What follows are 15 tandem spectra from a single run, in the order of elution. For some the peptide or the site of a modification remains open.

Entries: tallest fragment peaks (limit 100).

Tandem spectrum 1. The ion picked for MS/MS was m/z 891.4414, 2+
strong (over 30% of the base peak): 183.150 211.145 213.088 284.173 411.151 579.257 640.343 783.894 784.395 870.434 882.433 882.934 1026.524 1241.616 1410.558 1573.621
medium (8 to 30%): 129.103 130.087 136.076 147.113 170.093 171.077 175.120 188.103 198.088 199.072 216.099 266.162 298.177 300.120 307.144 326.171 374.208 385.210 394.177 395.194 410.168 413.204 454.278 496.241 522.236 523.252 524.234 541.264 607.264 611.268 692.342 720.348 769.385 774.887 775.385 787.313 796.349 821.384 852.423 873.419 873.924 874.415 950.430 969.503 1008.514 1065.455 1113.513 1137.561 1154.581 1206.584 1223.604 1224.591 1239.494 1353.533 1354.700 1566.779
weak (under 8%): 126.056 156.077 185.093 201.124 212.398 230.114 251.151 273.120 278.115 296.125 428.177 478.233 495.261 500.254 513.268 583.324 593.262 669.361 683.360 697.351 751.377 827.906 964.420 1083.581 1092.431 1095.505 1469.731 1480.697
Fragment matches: none
Proposed peptide: no peptide assigned

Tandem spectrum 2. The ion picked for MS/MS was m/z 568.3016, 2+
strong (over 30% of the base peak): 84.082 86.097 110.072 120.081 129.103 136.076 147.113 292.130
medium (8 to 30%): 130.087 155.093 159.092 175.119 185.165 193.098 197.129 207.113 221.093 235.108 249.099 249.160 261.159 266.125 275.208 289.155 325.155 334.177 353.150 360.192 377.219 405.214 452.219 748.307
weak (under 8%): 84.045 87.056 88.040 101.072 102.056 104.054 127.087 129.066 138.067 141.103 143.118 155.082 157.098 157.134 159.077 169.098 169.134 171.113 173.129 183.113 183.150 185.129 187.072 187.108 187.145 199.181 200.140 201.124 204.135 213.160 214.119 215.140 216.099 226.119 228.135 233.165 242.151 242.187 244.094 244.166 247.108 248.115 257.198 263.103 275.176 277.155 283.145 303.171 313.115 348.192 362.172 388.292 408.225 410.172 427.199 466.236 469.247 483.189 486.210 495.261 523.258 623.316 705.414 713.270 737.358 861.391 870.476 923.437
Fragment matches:
147.113 → y1 +K
275.208 → y2 +K
388.292 → y3 +L
870.476 → y7
266.125 → b2 +HQ
486.210 → b4 +GY
748.307 → b6 +FD
861.391 → b7 +L
129.103 → y1-H2O
130.087 → y1-NH3
257.198 → y2-H2O
248.115 → b2-H2O
249.099 → b2-NH3
483.189 → internal GYFD
84.045 → imm. Q-NH3
84.082 → imm. K-NH3
86.097 → imm. L/I
88.040 → imm. D
101.072 → imm. Q
110.072 → imm. H
120.081 → imm. F
136.076 → imm. Y
Proposed peptide: HQGYFDLKK
Chance of being right: 55%
Close rivals: something else, 45%

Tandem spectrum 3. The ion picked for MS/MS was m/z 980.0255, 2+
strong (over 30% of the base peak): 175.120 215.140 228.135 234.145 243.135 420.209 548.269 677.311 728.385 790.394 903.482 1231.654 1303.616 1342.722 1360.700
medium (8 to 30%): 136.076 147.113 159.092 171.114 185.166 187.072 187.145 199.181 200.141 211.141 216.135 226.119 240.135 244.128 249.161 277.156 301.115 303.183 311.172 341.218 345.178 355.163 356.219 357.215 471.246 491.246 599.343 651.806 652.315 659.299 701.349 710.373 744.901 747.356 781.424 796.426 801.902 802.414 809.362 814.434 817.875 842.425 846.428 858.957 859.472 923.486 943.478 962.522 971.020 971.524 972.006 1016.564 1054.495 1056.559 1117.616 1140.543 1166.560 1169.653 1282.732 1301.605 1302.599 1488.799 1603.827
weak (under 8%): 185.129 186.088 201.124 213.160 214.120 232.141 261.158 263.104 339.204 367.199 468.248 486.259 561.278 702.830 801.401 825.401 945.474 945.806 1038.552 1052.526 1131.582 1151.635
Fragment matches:
147.113 → y1 +K
903.482 → y9
1016.564 → y10 +I
1117.616 → y11 +T
1231.654 → y12 +N
1360.700 → y13 +E
1488.799 → y14 +K
744.901 → y14++
1603.827 → y15 +D
802.414 → y15++
858.957 → y16++ +I
923.486 → y17++ +E
243.135 → b2 +IE
356.219 → b3 +I
471.246 → b4 +D
599.343 → b5 +K
728.385 → b6 +E
842.425 → b7 +N
943.478 → b8 +T
1056.559 → b9 +I
710.373 → b6-H2O
825.401 → b7-NH3
1038.552 → b9-H2O
215.140 → a2
814.434 → a7
971.020 → p-H2O++
228.135 → internal GLG
357.215 → internal IDK
486.259 → internal EIDK
971.524 → p-H2O++ 13C
Proposed peptide: IEIDKENTITIE[+14.0157]GLGDGK
Chance of being right: 35%
Close rivals: IEIDKENTTIIEGLGD[+14.0157]GK, 20%; IEIDKENTTIIE[+14.0157]GLGDGK, 10%; something else, 35%

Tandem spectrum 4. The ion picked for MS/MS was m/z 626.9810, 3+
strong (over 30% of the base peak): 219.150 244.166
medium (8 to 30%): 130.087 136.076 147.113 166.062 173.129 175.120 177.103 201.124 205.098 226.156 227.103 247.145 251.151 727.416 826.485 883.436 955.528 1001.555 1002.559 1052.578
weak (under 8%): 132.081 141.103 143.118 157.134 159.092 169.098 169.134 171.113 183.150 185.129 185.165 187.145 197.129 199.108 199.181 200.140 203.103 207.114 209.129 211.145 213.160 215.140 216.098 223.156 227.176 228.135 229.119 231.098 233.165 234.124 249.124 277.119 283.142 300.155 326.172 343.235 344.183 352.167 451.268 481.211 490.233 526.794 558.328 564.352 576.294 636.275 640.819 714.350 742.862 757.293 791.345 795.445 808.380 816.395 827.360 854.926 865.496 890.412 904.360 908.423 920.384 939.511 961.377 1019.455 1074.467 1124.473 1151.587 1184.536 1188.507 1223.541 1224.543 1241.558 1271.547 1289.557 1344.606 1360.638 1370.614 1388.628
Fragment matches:
147.113 → y1 +K
244.166 → y2 +P
343.235 → y3 +V
558.328 → y5 +NT
865.496 → y8 +HGI
1151.587 → y11 +GDN
576.294 → y11++
640.819 → y12++ +E
714.350 → y13++ +F
742.862 → y14++ +G
816.395 → y15++ +F
247.145 → b2 +FV
130.087 → y1-NH3
226.156 → y2-H2O
219.150 → a2
352.167 → internal FGF
481.211 → internal FGFE
Proposed peptide: FVFGFEGDNHGINTVPK with an M+1 precursor
Chance of being right: 99%
Modified residues: none; Elemental formula: C87H124N22O25; Theoretical neutral mass: 1876.9108 Da; Order not shown by the fragments: F1-V2, G7-N9, H10-I12, N13-T14

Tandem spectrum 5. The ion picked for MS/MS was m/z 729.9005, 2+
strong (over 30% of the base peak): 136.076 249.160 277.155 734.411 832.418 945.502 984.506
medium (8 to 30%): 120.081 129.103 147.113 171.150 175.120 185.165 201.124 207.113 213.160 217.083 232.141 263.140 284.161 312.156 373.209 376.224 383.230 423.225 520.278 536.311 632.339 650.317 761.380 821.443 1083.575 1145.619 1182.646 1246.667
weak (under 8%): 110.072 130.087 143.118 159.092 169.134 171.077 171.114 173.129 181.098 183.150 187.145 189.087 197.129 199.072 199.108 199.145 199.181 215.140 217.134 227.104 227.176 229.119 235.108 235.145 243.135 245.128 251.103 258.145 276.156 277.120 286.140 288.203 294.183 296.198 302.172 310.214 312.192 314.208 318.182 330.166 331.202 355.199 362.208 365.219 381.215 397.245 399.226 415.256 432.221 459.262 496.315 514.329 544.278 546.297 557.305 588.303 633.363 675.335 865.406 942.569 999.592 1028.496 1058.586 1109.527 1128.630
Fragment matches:
147.113 → y1 +K
276.156 → y2 +E
373.209 → y3 +P
520.278 → y4 +F
633.363 → y5 +L
942.569 → y8 +PVL
999.592 → y9 +G
1128.630 → y10 +E
217.083 → b2 +DT
330.166 → b3 +I
1182.646 → b11
129.103 → y1-H2O
130.087 → y1-NH3
258.145 → y2-H2O
355.199 → y3-H2O
199.072 → b2-H2O
312.156 → b3-H2O
189.087 → a2
302.172 → a3
120.081 → imm. F
Proposed peptide: DTIEGPVLLFPEK with an M+1 precursor
Chance of being right: 98%
Modified residues: none; Elemental formula: C68H108N14O21; Theoretical neutral mass: 1456.7813 Da; Order not shown by the fragments: D1-T2, P6-L8

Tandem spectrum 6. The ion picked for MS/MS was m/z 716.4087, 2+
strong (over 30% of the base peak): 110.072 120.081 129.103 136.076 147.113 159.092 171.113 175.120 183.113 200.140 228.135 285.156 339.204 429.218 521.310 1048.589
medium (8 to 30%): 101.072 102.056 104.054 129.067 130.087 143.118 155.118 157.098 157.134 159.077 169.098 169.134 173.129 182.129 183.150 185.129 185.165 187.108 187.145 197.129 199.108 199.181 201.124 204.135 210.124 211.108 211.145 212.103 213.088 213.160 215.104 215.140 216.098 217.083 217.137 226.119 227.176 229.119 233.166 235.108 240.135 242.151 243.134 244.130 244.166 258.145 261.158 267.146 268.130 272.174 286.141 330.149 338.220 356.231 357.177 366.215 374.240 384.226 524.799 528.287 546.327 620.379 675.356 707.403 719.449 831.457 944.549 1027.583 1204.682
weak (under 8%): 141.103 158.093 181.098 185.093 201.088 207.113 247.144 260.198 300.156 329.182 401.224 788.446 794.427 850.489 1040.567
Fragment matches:
147.113 → y1 +K
261.158 → y2 +N
374.240 → y3 +L
521.310 → y4 +F
620.379 → y5 +V
719.449 → y6 +V
850.489 → y7 +M
1048.589 → y9 +PT
524.799 → y9++
1204.682 → y11 +GV
228.135 → b2 +QV
285.156 → b3 +G
384.226 → b4 +V
129.103 → y1-H2O
130.087 → y1-NH3
244.130 → y2-NH3
356.231 → y3-H2O
210.124 → b2-H2O
211.108 → b2-NH3
267.146 → b3-H2O
268.130 → b3-NH3
366.215 → b4-H2O
794.427 → b8-H2O
1040.567 → b10-H2O
101.072 → a1
200.140 → a2
707.403 → p-H2O++
330.149 → internal PTM
429.218 → internal VPTM
528.287 → internal PTMVV
675.356 → internal PTMVVF
104.054 → imm. M
120.081 → imm. F
Proposed peptide: QVGVPTMVVFLNK
Chance of being right: 75%
Close rivals: something else, 25%

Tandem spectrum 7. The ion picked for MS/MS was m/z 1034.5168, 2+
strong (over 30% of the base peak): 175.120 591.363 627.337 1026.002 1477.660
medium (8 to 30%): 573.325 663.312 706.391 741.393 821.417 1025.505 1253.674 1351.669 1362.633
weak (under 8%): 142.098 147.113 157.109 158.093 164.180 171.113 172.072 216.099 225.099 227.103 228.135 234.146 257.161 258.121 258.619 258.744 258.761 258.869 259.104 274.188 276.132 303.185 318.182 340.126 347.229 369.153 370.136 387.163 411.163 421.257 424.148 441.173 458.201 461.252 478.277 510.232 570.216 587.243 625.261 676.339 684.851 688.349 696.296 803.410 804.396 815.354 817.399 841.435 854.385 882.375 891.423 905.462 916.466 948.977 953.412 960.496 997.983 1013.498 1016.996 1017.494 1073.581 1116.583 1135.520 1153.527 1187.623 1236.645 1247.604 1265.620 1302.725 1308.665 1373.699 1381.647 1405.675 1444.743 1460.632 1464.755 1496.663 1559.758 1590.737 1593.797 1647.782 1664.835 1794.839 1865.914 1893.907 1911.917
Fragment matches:
175.120 → y1 +R
274.188 → y2 +V
421.257 → y3 +F
478.277 → y4 +G
591.363 → y5 +L
706.391 → y6 +D
821.417 → y7 +D
1253.674 → y10 +YLR
627.337 → y10++
684.851 → y11++ +D
741.393 → y12++ +L
841.435 → y14++ +AE
905.462 → y15++ +Q
948.977 → y16++ +S
172.072 → b2 +GN
259.104 → b3 +S
387.163 → b4 +Q
458.201 → b5 +A
587.243 → b6 +E
815.354 → b8 +LD
1247.604 → b11 +YLR
1362.633 → b12 +D
1477.660 → b13 +D
1590.737 → b14 +L
1794.839 → b16 +GF
1893.907 → b17 +V
157.109 → y1-H2O
158.093 → y1-NH3
257.161 → y2-NH3
461.252 → y4-NH3
803.410 → y7-H2O
804.396 → y7-NH3
960.496 → y8-NH3
1073.581 → y9-NH3
1236.645 → y10-NH3
1351.669 → y11-NH3
676.339 → y11-NH3++
1464.755 → y12-NH3
1593.797 → y13-NH3
1664.835 → y14-NH3
369.153 → b4-H2O
370.136 → b4-NH3
441.173 → b5-NH3
570.216 → b6-NH3
1460.632 → b13-NH3
1865.914 → a17
1025.505 → p-H2O++
1026.002 → p-NH3++
171.113 → internal LG
216.099 → internal SQ
318.182 → internal LGF
Proposed peptide: GNSQAELDYLRDDLGFVR
Chance of being right: 75%
Close rivals: something else, 25%

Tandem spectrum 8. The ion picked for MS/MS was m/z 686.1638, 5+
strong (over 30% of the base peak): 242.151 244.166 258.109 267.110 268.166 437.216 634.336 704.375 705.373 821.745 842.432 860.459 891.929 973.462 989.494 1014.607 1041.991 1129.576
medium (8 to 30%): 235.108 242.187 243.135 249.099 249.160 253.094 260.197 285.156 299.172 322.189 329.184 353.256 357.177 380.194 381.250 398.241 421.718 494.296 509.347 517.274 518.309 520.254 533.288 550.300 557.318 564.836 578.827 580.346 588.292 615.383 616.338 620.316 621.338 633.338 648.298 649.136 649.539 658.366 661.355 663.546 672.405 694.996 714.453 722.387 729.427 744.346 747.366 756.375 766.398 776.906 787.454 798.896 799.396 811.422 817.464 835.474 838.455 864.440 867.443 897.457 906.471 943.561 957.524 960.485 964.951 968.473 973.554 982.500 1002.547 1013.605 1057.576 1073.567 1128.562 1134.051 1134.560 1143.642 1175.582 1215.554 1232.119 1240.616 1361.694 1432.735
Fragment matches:
533.288 → y4
634.336 → y5 +T
705.373 → y6 +A
842.432 → y7 +H
421.718 → y7++
989.494 → y8 +F
1175.582 → y9 +W
588.292 → y9++
798.896 → y13++
891.929 → y15++ +GE
973.462 → y16++ +Y
1041.991 → y17++ +H
694.996 → y17+++
1134.051 → y19++ +AI
756.375 → y19+++
1232.119 → y21++ +PV
821.745 → y21+++
864.440 → y22+++ +K
649.136 → y28^5
322.189 → b3 +LAH
437.216 → b4 +D
550.300 → b5 +I
621.338 → b6 +A
722.387 → b7 +T
835.474 → b8 +I
580.346 → b11++ +KPV
672.405 → b13++ +AI
494.296 → b14+++ +H
1057.576 → b20++
964.951 → y16-NH3++
704.375 → b7-H2O
817.464 → b8-H2O
268.166 → internal PVA
285.156 → internal GIN
357.177 → internal GEGI
381.250 → internal PVAI
518.309 → internal PVAIH
799.396 → y13++ 13C
1134.560 → y19++ 13C
Proposed peptide: LAHDIATIKPVAIHYGEGINHWFHATLMNR with an M+1 precursor
Chance of being right: 99%
Modified residues: none; Elemental formula: C157H237N45O40S; Theoretical neutral mass: 3424.7615 Da; Order not shown by the fragments: L1-A2, P10-V11, A12-I13, G16-E17, G18-N20, L27-R30

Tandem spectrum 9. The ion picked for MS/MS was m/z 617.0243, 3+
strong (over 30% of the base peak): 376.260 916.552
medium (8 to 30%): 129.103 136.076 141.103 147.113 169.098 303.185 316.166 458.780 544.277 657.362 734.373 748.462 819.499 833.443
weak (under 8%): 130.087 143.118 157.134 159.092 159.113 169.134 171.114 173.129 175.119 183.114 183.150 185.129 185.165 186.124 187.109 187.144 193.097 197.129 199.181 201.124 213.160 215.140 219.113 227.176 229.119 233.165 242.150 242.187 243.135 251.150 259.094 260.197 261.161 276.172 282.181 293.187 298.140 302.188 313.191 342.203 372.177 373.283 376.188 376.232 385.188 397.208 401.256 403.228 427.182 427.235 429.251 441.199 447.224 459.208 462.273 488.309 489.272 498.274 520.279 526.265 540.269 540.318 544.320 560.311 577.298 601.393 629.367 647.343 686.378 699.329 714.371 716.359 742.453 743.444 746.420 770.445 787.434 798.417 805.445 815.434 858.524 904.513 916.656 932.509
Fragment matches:
147.113 → y1 +K
260.197 → y2 +L
373.283 → y3 +L
187.144 → y3++
488.309 → y4 +D
601.393 → y5 +I
748.462 → y6 +F
819.499 → y7 +A
916.552 → y8 +P
458.780 → y8++
276.172 → b2 +FK
647.343 → b5 +LEE
734.373 → b6 +S
833.443 → b7 +V
932.509 → b8 +V
129.103 → y1-H2O
130.087 → y1-NH3
242.187 → y2-H2O
186.124 → b3-H2O++
716.359 → b6-H2O
815.434 → b7-H2O
805.445 → a7
904.513 → a8
316.166 → internal PAF
342.203 → internal IDL
372.177 → internal LEE
376.188 → internal FID
429.251 → internal PAFI
447.224 → internal AFID
459.208 → internal LEES
489.272 → internal FIDL
544.277 → internal PAFID
657.362 → internal PAFIDL
Proposed peptide: FKLEESVVPAFIDLLK with an M+1 precursor
Chance of being right: 99%
Modified residues: none; Elemental formula: C89H142N18O24; Theoretical neutral mass: 1847.0444 Da; Order not shown by the fragments: F1-K2, L3-E5

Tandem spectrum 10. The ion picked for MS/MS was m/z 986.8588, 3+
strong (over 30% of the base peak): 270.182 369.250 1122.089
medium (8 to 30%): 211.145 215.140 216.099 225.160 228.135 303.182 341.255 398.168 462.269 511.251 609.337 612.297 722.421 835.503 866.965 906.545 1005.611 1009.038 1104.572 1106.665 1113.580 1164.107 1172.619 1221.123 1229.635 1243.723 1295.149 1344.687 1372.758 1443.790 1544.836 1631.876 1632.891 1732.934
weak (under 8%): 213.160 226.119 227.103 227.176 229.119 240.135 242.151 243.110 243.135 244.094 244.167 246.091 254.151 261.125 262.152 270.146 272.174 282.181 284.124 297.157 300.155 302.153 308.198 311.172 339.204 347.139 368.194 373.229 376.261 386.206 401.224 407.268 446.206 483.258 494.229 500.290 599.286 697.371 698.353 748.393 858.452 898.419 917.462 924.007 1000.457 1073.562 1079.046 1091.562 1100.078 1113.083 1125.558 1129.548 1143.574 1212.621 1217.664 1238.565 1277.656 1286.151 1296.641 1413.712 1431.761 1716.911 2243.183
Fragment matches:
262.152 → y2 +SR
462.269 → y4 +SL
609.337 → y5 +F
722.421 → y6 +L
835.503 → y7 +L
906.545 → y8 +A
1005.611 → y9 +V
1106.665 → y10 +T
1243.723 → y11 +H
1372.758 → y12 +E
1443.790 → y13 +A
1544.836 → y14 +T
1631.876 → y15 +S
1732.934 → y16 +T
866.965 → y16++
1009.038 → y19++ +GNI
1073.562 → y20++ +E
2243.183 → y21 +P
1122.089 → y21++
1172.619 → y22++ +T
1229.635 → y23++ +N
1295.149 → y24++ +M
1344.687 → y25++ +V
270.182 → b3 +GIV
369.250 → b4 +V
500.290 → b5 +M
1413.712 → b14
858.452 → y16-NH3++
1113.083 → y21-H2O++
1113.580 → y21-NH3++
1164.107 → y22-NH3++
1221.123 → y23-NH3++
1286.151 → y24-H2O++
697.371 → b7-H2O
698.353 → b7-NH3
341.255 → a4
213.160 → internal IV
215.140 → internal IT
216.099 → internal NT
227.103 → internal PE
227.176 → internal LL
228.135 → internal NI
246.091 → internal MN
284.124 → internal PEG
347.139 → internal MNT
386.206 → internal GNIT
398.168 → internal PEGN
446.206 → internal VMNT
511.251 → internal PEGNI
612.297 → internal PEGNIT
1632.891 → y15 13C
Proposed peptide: GIVVMNTPEGNITSTAEHTVALLFSLSR with an M+1 precursor
Chance of being right: 99%
Modified residues: none; Elemental formula: C129H213N35O42S; Theoretical neutral mass: 2956.5328 Da; Order not shown by the fragments: G1-V3, G10-I12, S25-L26, S27-R28

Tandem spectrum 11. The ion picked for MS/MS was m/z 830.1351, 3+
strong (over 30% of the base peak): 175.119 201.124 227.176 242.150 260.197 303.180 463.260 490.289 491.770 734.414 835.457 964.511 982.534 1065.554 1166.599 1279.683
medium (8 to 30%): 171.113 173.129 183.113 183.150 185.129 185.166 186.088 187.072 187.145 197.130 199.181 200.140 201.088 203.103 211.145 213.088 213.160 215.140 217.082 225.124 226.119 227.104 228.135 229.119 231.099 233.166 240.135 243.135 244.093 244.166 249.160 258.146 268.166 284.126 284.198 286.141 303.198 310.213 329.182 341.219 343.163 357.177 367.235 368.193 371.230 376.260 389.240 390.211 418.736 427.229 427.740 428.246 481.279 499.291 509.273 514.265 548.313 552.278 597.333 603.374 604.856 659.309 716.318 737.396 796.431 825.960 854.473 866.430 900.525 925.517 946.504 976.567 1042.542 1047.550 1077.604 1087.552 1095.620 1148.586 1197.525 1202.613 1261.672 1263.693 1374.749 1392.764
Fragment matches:
260.197 → y2 +LK
389.240 → y3 +E
490.289 → y4 +T
603.374 → y5 +I
734.414 → y6 +M
835.457 → y7 +T
964.511 → y8 +E
1065.554 → y9 +T
1166.599 → y10 +T
1279.683 → y11 +L
1392.764 → y12 +L
171.113 → b2 +VA
284.198 → b3 +L
597.333 → b6 +QNA
854.473 → b9 +ASV
925.517 → b10 +A
982.534 → b11 +G
1095.620 → b12 +L
371.230 → y3-H2O
1047.550 → y9-H2O
1148.586 → y10-H2O
1261.672 → y11-H2O
1374.749 → y12-H2O
509.273 → b5-NH3
737.396 → b8-H2O
1077.604 → b12-H2O
185.129 → internal AL
186.088 → internal NA
187.145 → internal LT-CO
197.130 → internal LT-H2O
199.181 → internal LL-CO
203.103 → internal TT
213.088 → internal TE-H2O
215.140 → internal LT
225.124 → internal EL-H2O
227.176 → internal LL
228.135 → internal VAG
231.099 → internal TE
240.135 → internal ASV-H2O
242.150 → internal LQ
243.135 → internal EL
258.146 → internal ASV
329.182 → internal AASV
341.219 → internal VAGL
427.229 → internal ALQN
Proposed peptide: VALQNAASVAGLLLTTETMITELK with an M+1 precursor
Chance of being right: 99%
Modified residues: none; Elemental formula: C109H191N27O36S; Theoretical neutral mass: 2486.3666 Da; Order not shown by the fragments: V1-A2, Q4-A6, A7-V9, L23-K24

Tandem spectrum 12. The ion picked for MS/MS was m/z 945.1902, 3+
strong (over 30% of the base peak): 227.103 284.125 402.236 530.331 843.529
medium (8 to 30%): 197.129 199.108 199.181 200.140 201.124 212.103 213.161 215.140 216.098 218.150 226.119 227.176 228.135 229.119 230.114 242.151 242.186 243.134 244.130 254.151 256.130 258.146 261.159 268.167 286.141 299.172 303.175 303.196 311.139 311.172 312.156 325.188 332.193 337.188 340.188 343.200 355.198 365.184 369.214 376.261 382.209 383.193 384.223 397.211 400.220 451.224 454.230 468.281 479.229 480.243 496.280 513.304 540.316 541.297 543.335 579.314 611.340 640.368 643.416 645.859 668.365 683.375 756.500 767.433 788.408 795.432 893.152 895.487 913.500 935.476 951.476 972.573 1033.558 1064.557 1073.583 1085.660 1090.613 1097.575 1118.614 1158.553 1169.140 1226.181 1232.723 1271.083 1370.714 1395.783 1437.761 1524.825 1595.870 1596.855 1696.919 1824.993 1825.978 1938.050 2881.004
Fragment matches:
218.150 → y2 +AK
402.236 → y4 +PS
530.331 → y5 +K
643.416 → y6 +L
756.500 → y7 +I
843.529 → y8 +S
972.573 → y9 +E
1085.660 → y10 +I
543.335 → y10++
1232.723 → y11 +F
1395.783 → y12 +Y
1524.825 → y13 +E
1595.870 → y14 +A
1696.919 → y15 +T
1824.993 → y16 +Q
1938.050 → y17 +I
1033.558 → y19++ +GA
1118.614 → y21++ +GI
1169.140 → y22++ +T
254.151 → b3 +VGP
383.193 → b4 +E
496.280 → b5 +L
767.433 → b8 +TGI
895.487 → b10 +GA
1437.761 → b15
200.140 → y2-H2O
201.124 → y2-NH3
384.223 → y4-H2O
513.304 → y5-NH3
365.184 → b4-H2O
579.314 → b6-H2O
355.198 → a4
468.281 → a5
197.129 → internal LT-H2O
199.108 → internal PE-CO
199.181 → internal IL-CO
212.103 → internal QT-H2O
215.140 → internal LT
227.103 → internal PE
227.176 → internal IL
228.135 → internal GIG
230.114 → internal QT
242.151 → internal IQ
242.186 → internal LK
243.134 → internal EL
256.130 → internal PSA
261.159 → internal FI
284.125 → internal GPE
299.172 → internal GIGA
311.139 → internal YF
325.188 → internal IQT-H2O
340.188 → internal PEL
343.200 → internal IQT
397.211 → internal GPEL
611.340 → internal PELTGI
Proposed peptide: VGPELTGIGAIQTAEYFIESILKPSAK with an M+1 precursor
Chance of being right: 99%
Modified residues: none; Elemental formula: C130H210N30O40; Theoretical neutral mass: 2831.5321 Da; Order not shown by the fragments: V1-P3, G7-I8, G9-A10, P24-S25, A26-K27

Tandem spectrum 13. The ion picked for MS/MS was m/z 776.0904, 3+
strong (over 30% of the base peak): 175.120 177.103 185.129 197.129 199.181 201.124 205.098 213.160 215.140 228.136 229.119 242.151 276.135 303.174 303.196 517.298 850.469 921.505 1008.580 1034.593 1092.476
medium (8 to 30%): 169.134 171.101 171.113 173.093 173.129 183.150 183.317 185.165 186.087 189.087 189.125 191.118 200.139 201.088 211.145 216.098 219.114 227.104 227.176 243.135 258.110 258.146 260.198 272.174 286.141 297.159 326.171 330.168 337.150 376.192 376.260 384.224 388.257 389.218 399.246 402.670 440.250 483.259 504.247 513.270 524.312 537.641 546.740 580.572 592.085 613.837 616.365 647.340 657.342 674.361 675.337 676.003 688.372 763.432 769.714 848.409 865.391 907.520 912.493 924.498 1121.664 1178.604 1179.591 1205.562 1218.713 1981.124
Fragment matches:
260.198 → y2 +IK
388.257 → y3 +Q
517.298 → y4 +E
616.365 → y5 +V
763.432 → y6 +F
850.469 → y7 +S
921.505 → y8 +A
1034.593 → y9 +I
1218.713 → y11 +AL
205.098 → b2 +GF
276.135 → b3 +A
389.218 → b4 +I
1178.604 → b13
657.342 → b8-H2O
177.103 → a2
216.098 → internal GSA
242.151 → internal AIG
258.146 → internal IGS
504.247 → internal FVEQ
Proposed peptide: GFAIGSAALTAM[+15.9949]ALIASFVEQIK with an M+1 precursor
Chance of being right: 99%
Modified residues: oxidation on M12; Elemental formula: C106H173N25O31S; Theoretical neutral mass: 2324.2450 Da; Order not shown by the fragments: G1-F2, G5-M12, I22-K23

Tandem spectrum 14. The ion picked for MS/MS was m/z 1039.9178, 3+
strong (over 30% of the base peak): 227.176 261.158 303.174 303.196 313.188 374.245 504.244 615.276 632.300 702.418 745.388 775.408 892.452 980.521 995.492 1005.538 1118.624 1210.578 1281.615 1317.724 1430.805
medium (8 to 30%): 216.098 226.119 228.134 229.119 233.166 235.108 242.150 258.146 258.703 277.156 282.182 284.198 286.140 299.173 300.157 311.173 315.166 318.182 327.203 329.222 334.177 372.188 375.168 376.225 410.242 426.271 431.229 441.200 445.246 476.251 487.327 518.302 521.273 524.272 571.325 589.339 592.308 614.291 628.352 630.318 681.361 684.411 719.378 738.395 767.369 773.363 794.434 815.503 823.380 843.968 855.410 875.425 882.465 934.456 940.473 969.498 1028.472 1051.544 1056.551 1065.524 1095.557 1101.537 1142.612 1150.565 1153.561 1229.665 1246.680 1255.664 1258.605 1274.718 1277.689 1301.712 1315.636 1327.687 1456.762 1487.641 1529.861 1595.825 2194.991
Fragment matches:
261.158 → y2 +NK
504.244 → y4 +NE
632.300 → y5 +Q
745.388 → y6 +L
892.452 → y7 +F
1005.538 → y8 +L
1118.624 → y9 +I
1246.680 → y10 +Q
1317.724 → y11 +A
1430.805 → y12 +I
1529.861 → y13 +V
227.176 → b2 +II
374.245 → b3 +F
487.327 → b4 +I
702.418 → b7 +GSA
815.503 → b8 +I
372.188 → y3-H2O
614.291 → y5-H2O
615.276 → y5-NH3
875.425 → y7-NH3
1229.665 → y10-NH3
684.411 → b7-H2O
1142.612 → b11-H2O
1456.762 → b14-H2O
216.098 → internal GSA
228.134 → internal NL
242.150 → internal QI
258.146 → internal IGS
284.198 → internal VIA
313.188 → internal IAQ
315.166 → internal LSN
318.182 → internal FIG
327.203 → internal NLV
426.271 → internal IAQI
Proposed peptide: IIFIGSAIEDTLSNLVIAQILFLQNENK with an M+1 precursor
Chance of being right: 99%
Modified residues: none; Elemental formula: C143H234N34O43; Theoretical neutral mass: 3115.7169 Da; Order not shown by the fragments: G5-A7, E9-L15, N25-E26, N27-K28

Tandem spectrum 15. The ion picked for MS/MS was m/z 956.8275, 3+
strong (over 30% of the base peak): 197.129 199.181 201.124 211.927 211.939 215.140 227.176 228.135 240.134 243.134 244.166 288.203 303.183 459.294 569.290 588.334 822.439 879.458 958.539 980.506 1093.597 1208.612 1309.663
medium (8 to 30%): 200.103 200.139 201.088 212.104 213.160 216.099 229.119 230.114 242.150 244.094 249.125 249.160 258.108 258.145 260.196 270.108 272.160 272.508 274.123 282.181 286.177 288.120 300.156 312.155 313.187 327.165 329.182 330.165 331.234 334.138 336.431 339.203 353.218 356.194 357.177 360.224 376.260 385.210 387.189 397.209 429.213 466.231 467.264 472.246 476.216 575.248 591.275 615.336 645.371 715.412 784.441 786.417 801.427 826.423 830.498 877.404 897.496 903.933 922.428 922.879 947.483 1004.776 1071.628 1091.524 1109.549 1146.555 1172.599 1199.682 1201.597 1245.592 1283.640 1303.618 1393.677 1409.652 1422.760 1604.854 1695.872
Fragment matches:
260.196 → y2 +IK
331.234 → y3 +A
459.294 → y4 +Q
588.334 → y5 +E
822.439 → y7 +SF
879.458 → y8 +G
980.506 → y9 +T
1093.597 → y10 +I
1208.612 → y11 +D
1309.663 → y12 +T
1422.760 → y13 +L
1695.872 → y16 +MAA
258.145 → b3 +GSL
387.189 → b4 +E
575.248 → b6 +GM
1172.599 → b12
1303.618 → b13 +M
240.134 → b3-H2O
272.160 → internal ITG
274.123 → internal MAA
286.177 → internal ALT
300.156 → internal LEG
312.155 → internal SLE-H2O
313.187 → internal QAI
330.165 → internal SLE
476.216 → internal FEQA
Proposed peptide: GSLEGMSLGNLLMAALTDITGSFEQAIK with an M+1 precursor
Chance of being right: 99%
Modified residues: none; Elemental formula: C124H207N31O42S2; Theoretical neutral mass: 2866.4456 Da; Order not shown by the fragments: G1-L3, G5-M6, S7-L12, S22-F23, I27-K28

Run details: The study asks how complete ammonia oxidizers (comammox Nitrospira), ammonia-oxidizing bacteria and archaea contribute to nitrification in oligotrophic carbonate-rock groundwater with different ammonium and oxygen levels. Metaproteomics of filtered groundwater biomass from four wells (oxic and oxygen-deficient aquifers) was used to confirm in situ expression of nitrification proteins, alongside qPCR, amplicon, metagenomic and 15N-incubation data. Conditions of this sample: material: groundwater filter biomass (0.2 µm); setting: karstic carbonate rock aquifer groundwater; extract: phenol-chloroform protein extract, in-gel tryptic digest. Peptides were produced with trypsin as the protease. Acquired on Q Exactive HF with HCD.